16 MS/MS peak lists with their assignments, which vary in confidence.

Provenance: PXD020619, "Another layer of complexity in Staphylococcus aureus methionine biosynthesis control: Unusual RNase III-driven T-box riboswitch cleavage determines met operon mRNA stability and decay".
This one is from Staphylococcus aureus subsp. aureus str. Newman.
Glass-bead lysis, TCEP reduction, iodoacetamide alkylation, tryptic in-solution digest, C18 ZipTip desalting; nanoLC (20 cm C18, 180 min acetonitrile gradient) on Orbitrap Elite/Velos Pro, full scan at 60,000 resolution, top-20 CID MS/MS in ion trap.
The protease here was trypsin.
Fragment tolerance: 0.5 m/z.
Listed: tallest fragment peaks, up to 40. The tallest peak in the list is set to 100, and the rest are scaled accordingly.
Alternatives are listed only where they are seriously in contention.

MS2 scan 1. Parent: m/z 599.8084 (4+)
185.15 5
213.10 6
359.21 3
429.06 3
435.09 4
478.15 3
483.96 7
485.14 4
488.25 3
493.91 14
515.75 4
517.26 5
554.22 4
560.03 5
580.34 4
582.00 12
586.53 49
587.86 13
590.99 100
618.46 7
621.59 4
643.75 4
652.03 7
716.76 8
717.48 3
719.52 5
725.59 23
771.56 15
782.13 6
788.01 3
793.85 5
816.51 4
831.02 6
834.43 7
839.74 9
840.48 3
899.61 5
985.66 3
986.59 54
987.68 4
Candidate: QGIHPEYHQVIFLDTTTNFK[Label:13C(6)15N(2)]
Est. probability: 0.90
Chemical formula: C104[13C]6H162N26[15N]2O32
Monoisotopic mass: 2395.2052 Da
Source protein: Large ribosomal subunit protein bL31B (rpmE2, A6QIW4)
Measured neutral mass: 2395.204 Da
Fragment ions:
517.26: y4
618.46: y5
719.52: y6
834.43: y7
652.03: b11(2+)
725.59: b12(2+)
782.13: b13(2+)
839.74: b14(2+)
816.51: y7-H2O
586.53: b10-H2O(2+)
587.86: b15-H2O(3+)

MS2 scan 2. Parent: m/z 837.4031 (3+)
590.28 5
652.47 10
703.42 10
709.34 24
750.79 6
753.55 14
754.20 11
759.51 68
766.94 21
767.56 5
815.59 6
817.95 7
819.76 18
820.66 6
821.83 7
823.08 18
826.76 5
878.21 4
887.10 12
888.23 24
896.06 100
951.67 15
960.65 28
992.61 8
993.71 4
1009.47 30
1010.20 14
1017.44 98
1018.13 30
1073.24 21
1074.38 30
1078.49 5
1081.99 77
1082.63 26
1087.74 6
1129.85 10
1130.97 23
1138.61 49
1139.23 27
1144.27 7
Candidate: AYLENEEEDNPTIGDMIGDK[Label:13C(6)15N(2)]LK[Label:13C(6)15N(2)]
Est. probability: 0.90
Chemical formula: C94[13C]12H168N22[15N]4O41S
Monoisotopic mass: 2509.1865 Da
Source protein: Small ribosomal subunit protein bS1 (rpsA, Q99U14)
Measured neutral mass: 2509.187 Da
Fragment ions:
992.61: y9
652.47: y12(2+)
709.34: y13(2+)
766.94: y14(2+)
896.06: y16(2+)
960.65: y17(2+)
1017.44: y18(2+)
1081.99: y19(2+)
1138.61: y20(2+)
1087.74: y10-H2O
887.10: y16-H2O(2+)
951.67: y17-H2O(2+)
1073.24: y19-H2O(2+)
750.79: b13-H2O(2+)
703.42: b12(2+) or b6-NH3
759.51: y20(3+) or b13(2+)
993.71: y9+i

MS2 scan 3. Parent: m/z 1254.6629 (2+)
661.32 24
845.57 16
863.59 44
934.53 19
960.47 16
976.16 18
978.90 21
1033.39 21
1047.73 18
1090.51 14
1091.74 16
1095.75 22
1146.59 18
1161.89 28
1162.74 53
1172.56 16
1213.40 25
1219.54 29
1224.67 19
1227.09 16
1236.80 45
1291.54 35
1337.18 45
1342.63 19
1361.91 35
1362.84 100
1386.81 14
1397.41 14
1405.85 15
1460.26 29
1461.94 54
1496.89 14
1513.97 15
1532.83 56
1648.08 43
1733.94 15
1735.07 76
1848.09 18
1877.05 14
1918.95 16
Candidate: YIIAEALSDAVAEALDWDK[Label:13C(6)15N(2)]ASIK[Label:13C(6)15N(2)]
Est. probability: 0.99
Chemical formula: C101[13C]12H178N22[15N]4O37
Monoisotopic mass: 2507.3130 Da
Source protein: Isoleucine--tRNA ligase (ileS, A6QG93)
Measured neutral mass: 2507.311 Da
Fragment ions:
863.59: y7
978.90: y8
1091.74: y9
1162.74: y10
1291.54: y11
1362.84: y12
1461.94: y13
1532.83: y14
1648.08: y15
1735.07: y16
1848.09: y17
1918.95: y18
661.32: b6
1047.73: b10
1146.59: b11
845.57: y7-H2O
960.47: y18(2+) or y8-H2O

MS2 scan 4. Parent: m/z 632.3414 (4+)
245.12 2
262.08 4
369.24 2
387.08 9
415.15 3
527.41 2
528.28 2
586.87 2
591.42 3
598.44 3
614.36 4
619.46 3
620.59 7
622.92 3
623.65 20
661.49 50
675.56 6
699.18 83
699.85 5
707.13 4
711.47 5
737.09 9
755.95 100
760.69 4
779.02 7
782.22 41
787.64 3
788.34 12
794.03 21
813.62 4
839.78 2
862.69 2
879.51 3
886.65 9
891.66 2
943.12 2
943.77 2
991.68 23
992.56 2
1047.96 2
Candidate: FNGIIPISQLSTHHIDSPSEVVK[Label:13C(6)15N(2)]
Est. probability: 0.90
Chemical formula: C107[13C]6H180N28[15N]2O35
Monoisotopic mass: 2525.3369 Da
Source protein: Small ribosomal subunit protein bS1 (rpsA, Q99U14)
Measured neutral mass: 2525.336 Da
Fragment ions:
779.02: y14(2+)
886.65: y16(2+)
591.42: y16(3+)
991.68: y18(2+)
661.49: y18(3+)
699.18: y19(3+)
737.09: y20(3+)
755.95: y21(3+)
794.03: y22(3+)
262.08: b2
619.46: y11-H2O(2+)
415.15: b4-NH3
614.36: a6

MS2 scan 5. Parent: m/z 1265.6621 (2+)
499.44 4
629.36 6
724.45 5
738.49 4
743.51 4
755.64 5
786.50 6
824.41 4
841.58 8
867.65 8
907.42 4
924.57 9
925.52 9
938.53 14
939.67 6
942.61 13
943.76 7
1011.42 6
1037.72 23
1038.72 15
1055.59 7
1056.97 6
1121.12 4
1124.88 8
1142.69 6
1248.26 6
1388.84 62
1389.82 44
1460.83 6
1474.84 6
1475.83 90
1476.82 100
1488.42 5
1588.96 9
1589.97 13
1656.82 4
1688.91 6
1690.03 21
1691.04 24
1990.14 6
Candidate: SLLDIEAVTLSPNDLYTWSSGIK[Label:13C(6)15N(2)]
Est. probability: 0.90
Chemical formula: C108[13C]6H180N24[15N]2O38
Monoisotopic mass: 2529.3094 Da
Source protein: Orotate phosphoribosyltransferase (pyrE, P65916)
Measured neutral mass: 2529.310 Da
Fragment ions:
499.44: y5
786.50: y7
1388.84: y12
1475.83: y13
738.49: y13(2+)
1588.96: y14
1690.03: y15
841.58: b8
942.61: b9
1055.59: b10
1142.69: b11
724.45: b7-H2O
924.57: b9-H2O
925.52: b9-NH3
1037.72: b10-H2O
943.76: b9+i
1038.72: b10-H2O+i
1389.82: y12+i
1476.82: y13+i
1691.04: y15+i

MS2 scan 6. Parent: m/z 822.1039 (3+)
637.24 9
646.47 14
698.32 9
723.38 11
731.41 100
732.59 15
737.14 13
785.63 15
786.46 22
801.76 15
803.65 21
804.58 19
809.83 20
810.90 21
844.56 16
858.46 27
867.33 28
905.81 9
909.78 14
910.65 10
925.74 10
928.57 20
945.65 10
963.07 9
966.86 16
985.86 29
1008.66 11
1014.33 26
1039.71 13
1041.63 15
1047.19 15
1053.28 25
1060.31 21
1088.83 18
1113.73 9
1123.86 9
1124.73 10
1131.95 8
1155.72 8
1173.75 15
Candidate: AK[Label:13C(6)15N(2)]QDVIELEGTVLDTLPNAM[Oxidation]FK[Label:13C(6)15N(2)]
Est. probability: 0.90
Chemical formula: C96[13C]12H178N22[15N]4O36S
Monoisotopic mass: 2463.2902 Da
Source protein: Translation initiation factor IF-1 (infA, A6QJ70)
Measured neutral mass: 2463.290 Da
Fragment ions:
731.41: y6
844.56: y7
945.65: y8
1173.75: y10
810.90: b15(2+)
1008.66: b19(2+)
928.57: y8-NH3
646.47: b12(2+) or b6-NH3
1155.72: b21(2+) or y10-H2O
732.59: y6+i

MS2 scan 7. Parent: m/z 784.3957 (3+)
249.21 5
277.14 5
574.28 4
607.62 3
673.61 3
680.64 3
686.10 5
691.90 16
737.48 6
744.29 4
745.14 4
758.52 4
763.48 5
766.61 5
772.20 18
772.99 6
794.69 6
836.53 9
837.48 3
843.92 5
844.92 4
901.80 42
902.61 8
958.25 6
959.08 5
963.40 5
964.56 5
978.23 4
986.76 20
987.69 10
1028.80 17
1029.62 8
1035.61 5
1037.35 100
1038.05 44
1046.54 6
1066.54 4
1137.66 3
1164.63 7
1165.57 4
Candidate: GNK[Label:13C(6)15N(2)]ADVDK[Label:13C(6)15N(2)]AVEAADDVYLEFR[Label:13C(6)15N(4)]
Est. probability: 0.90
Chemical formula: C83[13C]18H157N19[15N]8O36
Monoisotopic mass: 2350.1651 Da
Source protein: Putative aldehyde dehydrogenase (SAV2122, Q99SD6)
Measured neutral mass: 2350.165 Da
Fragment ions:
574.28: y4
737.48: y5
836.53: y6
1066.54: y8
1137.66: y9
986.76: y17(2+)
758.52: b15(2+)
691.90: b14-H2O(2+)
837.48: y6+i

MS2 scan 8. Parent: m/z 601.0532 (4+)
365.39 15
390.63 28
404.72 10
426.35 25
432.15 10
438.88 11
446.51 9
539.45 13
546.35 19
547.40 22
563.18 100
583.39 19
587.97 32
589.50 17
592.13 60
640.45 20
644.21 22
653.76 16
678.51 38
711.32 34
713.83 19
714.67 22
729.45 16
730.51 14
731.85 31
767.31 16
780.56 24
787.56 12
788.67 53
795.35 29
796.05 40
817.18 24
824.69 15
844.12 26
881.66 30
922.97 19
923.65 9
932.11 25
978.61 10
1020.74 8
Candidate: FK[Label:13C(6)15N(2)]DGIFDYSHDELGETIASIK[Label:13C(6)15N(2)]
Est. probability: 0.70
Alternative assignments: anything else - 0.30
Measured neutral mass: 2400.184 Da
Fragment ions:
426.35: y4
539.45: y5
640.45: y6
592.13: y11(2+)
731.85: b12(2+)
788.67: b13(2+)
817.18: b14(2+)
881.66: b15(2+)
587.97: b15(3+)
932.11: b16(2+)
922.97: b16-H2O(2+)

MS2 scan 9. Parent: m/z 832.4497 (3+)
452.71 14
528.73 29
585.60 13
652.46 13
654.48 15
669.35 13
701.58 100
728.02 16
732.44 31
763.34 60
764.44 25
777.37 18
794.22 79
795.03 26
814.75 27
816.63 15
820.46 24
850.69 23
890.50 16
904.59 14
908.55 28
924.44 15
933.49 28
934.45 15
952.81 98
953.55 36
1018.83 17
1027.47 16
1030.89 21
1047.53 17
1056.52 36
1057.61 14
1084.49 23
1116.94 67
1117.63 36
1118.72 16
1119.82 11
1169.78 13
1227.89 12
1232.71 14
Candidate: SGAIINLSSVVGAVGNPGQANYVATK[Label:13C(6)15N(2)]
Est. probability: 0.90
Chemical formula: C102[13C]6H179N29[15N]2O36
Monoisotopic mass: 2494.3271 Da
Source protein: 3-oxoacyl-[acyl-carrier-protein] reductase FabG (fabG, P0A0H9)
Measured neutral mass: 2494.327 Da
Fragment ions:
1056.52: y10
728.02: y15(2+)
777.37: y16(2+)
1027.47: y21(2+)
1084.49: y22(2+)
669.35: b7
1169.78: b13
585.60: b13(2+)
652.46: b7-NH3
924.44: b10-H2O
654.48: b15-H2O(2+)
1057.61: y10+i

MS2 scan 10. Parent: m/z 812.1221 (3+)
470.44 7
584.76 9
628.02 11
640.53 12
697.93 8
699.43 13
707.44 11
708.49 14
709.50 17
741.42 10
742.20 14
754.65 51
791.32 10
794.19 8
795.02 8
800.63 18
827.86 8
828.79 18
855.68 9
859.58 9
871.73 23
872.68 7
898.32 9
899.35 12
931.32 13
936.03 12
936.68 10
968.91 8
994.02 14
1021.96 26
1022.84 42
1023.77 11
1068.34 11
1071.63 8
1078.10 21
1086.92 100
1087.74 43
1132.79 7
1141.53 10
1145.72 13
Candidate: unknown
Measured neutral mass: 2433.344 Da

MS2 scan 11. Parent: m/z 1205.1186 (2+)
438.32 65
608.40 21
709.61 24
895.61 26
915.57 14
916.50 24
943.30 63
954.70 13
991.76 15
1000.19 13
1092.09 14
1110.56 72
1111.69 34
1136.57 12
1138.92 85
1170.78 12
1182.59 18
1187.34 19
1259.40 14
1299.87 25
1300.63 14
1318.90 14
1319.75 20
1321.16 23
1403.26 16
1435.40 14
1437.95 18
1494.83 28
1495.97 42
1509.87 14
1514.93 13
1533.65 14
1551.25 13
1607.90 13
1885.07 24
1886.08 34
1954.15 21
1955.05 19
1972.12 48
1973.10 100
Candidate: EVVTDEEIGDIVSQWTGIPVSK[Label:13C(6)15N(2)]
Est. probability: 0.90
Chemical formula: C100[13C]6H169N23[15N]2O38
Monoisotopic mass: 2408.2202 Da
Source protein: Chaperone protein ClpB (clpB, Q99VB5)
Measured neutral mass: 2408.223 Da
Fragment ions:
438.32: y4
608.40: y6
709.61: y7
895.61: y8
1110.56: y10
1437.95: y13
1494.83: y14
1607.90: y15
915.57: b8
1299.87: b12
1514.93: b14
1972.12: b18
954.70: b9-H2O
1182.59: b11-H2O
1954.15: b18-H2O
1111.69: y10+i

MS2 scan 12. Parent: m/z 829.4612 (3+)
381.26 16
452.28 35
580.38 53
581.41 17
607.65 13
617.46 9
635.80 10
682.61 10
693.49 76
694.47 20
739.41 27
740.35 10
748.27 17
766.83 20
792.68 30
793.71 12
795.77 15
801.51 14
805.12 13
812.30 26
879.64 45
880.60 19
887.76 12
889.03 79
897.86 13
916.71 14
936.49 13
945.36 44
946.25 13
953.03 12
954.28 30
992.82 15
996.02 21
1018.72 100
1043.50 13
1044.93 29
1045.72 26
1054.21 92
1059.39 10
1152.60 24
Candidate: TVGSLPSHDGLVSMLLSVLQAPVR[Label:13C(6)15N(4)]
Est. probability: 0.90
Chemical formula: C103[13C]6H186N26[15N]4O33S
Monoisotopic mass: 2485.3602 Da
Source protein: Large ribosomal subunit protein uL10 (rplJ, A6QEJ1)
Measured neutral mass: 2485.362 Da
Fragment ions:
381.26: y3
452.28: y4
580.38: y5
693.49: y6
792.68: y7
879.64: y8
992.82: y9
748.27: b15(2+)
897.86: b18(2+)
954.28: b19(2+)
682.61: b14-H2O(2+)
945.36: b19-H2O(2+)
581.41: y5+i
694.47: y6+i
793.71: y7+i
880.60: y8+i

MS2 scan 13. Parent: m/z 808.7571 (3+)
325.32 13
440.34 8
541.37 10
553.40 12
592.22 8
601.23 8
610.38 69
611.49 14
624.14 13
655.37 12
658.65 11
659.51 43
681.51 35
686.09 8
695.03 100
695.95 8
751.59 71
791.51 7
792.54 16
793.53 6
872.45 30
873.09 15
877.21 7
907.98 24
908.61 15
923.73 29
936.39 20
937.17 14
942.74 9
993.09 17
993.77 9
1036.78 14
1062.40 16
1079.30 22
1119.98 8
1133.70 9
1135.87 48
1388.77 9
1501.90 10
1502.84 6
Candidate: SVDPAANPYM[Oxidation]ALAAILEAGLDGIK[Label:13C(6)15N(2)]
Est. probability: 0.95
Chemical formula: C101[13C]6H174N24[15N]2O35S
Monoisotopic mass: 2423.2498 Da
Measured neutral mass: 2423.249 Da
Fragment ions:
325.32: y3
440.34: y4
553.40: y5
610.38: y6
681.51: y7
923.73: y9
1036.78: y10
942.74: y18(2+)
1119.98: y22(2+)
541.37: b6
655.37: b7
1133.70: b11
624.14: b12(2+)
659.51: b13(2+)
1388.77: b14
695.03: b14(2+)
1501.90: b15
751.59: b15(2+)
872.45: b17(2+)
907.98: b18(2+)
936.39: b19(2+)
993.09: b20(2+)
1079.30: b22(2+)
1135.87: b23(2+)
792.54: y8-H2O
686.09: b14-H2O(2+)
1062.40: y21(2+) or b10
611.49: y6+i
1502.84: b15+i

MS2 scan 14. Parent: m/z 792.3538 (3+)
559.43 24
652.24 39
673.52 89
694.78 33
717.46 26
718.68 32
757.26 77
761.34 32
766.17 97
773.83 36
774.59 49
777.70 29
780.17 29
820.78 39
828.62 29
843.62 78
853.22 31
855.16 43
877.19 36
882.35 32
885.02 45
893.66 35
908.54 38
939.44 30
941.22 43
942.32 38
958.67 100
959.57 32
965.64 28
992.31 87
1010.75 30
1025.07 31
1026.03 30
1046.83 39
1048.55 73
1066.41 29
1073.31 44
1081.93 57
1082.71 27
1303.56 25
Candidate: unknown
Measured neutral mass: 2374.040 Da

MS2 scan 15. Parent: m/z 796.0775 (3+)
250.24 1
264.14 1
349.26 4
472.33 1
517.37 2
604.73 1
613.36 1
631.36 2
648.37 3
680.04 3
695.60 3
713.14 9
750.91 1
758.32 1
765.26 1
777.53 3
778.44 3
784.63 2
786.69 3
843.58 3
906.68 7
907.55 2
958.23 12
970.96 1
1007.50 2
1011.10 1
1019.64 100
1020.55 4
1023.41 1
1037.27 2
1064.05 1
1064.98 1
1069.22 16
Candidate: LK[Label:13C(6)15N(2)]VPEPVNQNIYEMNR[Label:13C(6)15N(4)]EER[Label:13C(6)15N(4)]
Est. probability: 0.90
Chemical formula: C83[13C]18H164N20[15N]10O33S
Monoisotopic mass: 2385.2105 Da
Measured neutral mass: 2385.211 Da
Fragment ions:
906.68: y14(2+)
1019.64: y16(2+)
680.04: y16(3+)
1069.22: y17(2+)
713.14: y17(3+)
349.26: b3
1037.27: b17(2+)

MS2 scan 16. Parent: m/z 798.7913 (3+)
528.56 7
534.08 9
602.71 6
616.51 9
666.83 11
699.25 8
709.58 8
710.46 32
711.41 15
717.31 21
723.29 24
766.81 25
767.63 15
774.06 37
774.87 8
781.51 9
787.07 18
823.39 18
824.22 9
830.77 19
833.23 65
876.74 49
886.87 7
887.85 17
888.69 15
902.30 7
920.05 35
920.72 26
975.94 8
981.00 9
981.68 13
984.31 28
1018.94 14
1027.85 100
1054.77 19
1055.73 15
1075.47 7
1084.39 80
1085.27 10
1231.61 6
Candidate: NILSQSSPVATQIPHAVGAALALK[Label:13C(6)15N(2)]
Est. probability: 0.45
Alternative assignments: NILSQSSPVATQIPHAVGAALAIK[Label:13C(6)15N(2)] - 0.45
Measured neutral mass: 2393.352 Da
Fragment ions under the best match:
528.56: y11(2+)
699.25: y14(2+)
833.23: y17(2+)
876.74: y18(2+)
920.05: y19(2+)
984.31: y20(2+)
1027.85: y21(2+)
1084.39: y22(2+)
723.29: y22(3+)
823.39: b16(2+)